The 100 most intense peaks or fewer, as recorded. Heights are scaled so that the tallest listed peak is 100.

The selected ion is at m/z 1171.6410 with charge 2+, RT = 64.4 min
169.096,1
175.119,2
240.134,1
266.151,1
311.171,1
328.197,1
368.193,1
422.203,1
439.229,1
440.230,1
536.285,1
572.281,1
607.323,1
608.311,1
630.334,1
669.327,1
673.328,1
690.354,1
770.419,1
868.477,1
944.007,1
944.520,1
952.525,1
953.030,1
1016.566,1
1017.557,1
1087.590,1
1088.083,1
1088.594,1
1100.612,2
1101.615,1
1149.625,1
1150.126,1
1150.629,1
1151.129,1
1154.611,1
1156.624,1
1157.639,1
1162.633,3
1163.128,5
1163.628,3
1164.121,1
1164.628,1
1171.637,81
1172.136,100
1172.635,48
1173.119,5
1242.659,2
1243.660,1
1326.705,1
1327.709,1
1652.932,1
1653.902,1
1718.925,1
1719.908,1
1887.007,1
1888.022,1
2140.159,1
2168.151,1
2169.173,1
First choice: APAAQPAPGVRPEPTVLPLSSMR - 99%
PTMs: none; Elemental formula: C103H172N30O30S; Monoisotopic mass: 2341.2576 Da; Matched intensity: 95%; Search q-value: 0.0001; Source protein: Acetyltransferase component of pyruvate dehydrogenase complex (pdhC, Q1D8Y6); Location: 292-314
Explained peaks: b2 169.096 | y1 175.119 | b3 240.134 | internal-PAP 266.151 | b4 311.171 | internal-PAAQ 368.193 | b5-NH3 422.203 | b5 439.229 | b5 M+1 440.230 | b6 536.285 | b7 607.323 | y6-NH3 673.328 | y6 690.354 | b16++ 770.419 | y16++ 868.477 | y18-NH3++ 944.007 | y18++ 952.525 | y18++ M+1 953.030 | b11 1016.566 | y21++ 1087.590 | y21++ M+1 1088.083 | y21++ M+2 1088.594 | y10 1100.612 | y10 M+1 1101.615 | precursor-H2O++ 1162.633 | precursor-NH3++ 1163.128 | precursor-NH3++ M+1 1163.628 | precursor-NH3++ M+2 1164.121 | precursor-NH3++ M+3 1164.628 | precursor++ 1171.637 | precursor++ M+1 1172.136 | precursor++ M+2 1172.635 | b13 1242.659 | b13 M+1 1243.660 | y12 1326.705 | y12 M+1 1327.709 | b17 1652.932 | y16-NH3 1718.925 | y18-NH3 1887.007 | y18-NH3 M+1 1888.022 | a22 2140.159 | b22 2168.151

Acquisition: The sample under study is from Myxococcus xanthus DK 1622. Experimental condition: strain: DK1622 derivative. Cleaved with trypsin. Tandem mass spectra were obtained on Q Exactive.